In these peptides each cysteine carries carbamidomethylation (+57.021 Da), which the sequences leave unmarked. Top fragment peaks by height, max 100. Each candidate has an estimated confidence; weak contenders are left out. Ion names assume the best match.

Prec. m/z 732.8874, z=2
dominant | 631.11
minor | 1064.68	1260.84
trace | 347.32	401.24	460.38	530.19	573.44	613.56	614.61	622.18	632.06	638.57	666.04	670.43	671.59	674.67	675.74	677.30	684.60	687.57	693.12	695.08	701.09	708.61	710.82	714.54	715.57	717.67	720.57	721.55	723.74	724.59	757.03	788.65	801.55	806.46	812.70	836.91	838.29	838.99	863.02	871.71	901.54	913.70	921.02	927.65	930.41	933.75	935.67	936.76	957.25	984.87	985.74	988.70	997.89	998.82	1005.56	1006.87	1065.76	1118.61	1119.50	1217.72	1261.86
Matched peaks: 347.32: y3; 401.24: b4; 460.38: y4; 530.19: b5; 631.11: y11^2+; 788.65: y7; 935.67: y8; 936.76: y8 M+1; 1064.68: y9; 1065.76: y9 M+1; 1118.61: b10; 1119.50: b10 M+1; 1260.84: y11; 1261.86: y11 M+1
Ranked matches: {"GM[Oxidation]PVEFNTLIVTK": 0.99}
Molecular formula: C66H109N15O20S
Monoisotopic mass: 1463.7694 Da
Mass error: -6.2 ppm
Protein match: Uncharacterized protein YtmB (ytmB, O34365)
Precursor neutral mass: 1463.760 Da
Order not fixed by the main ion series: G1-M2, P3-V4, N7-L9, V11-K13

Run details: Species: Bacillus subtilis subsp. subtilis str. 168. Recorded for this sample: strain: 168 trp+; material: cells (intracellular proteins); extract: Arg-C digest; method: LTQ Orbitrap Elite, CID. Fragmentation was carried out by CID. Fragments were measured at unit resolution, so match them within 0.5 m/z.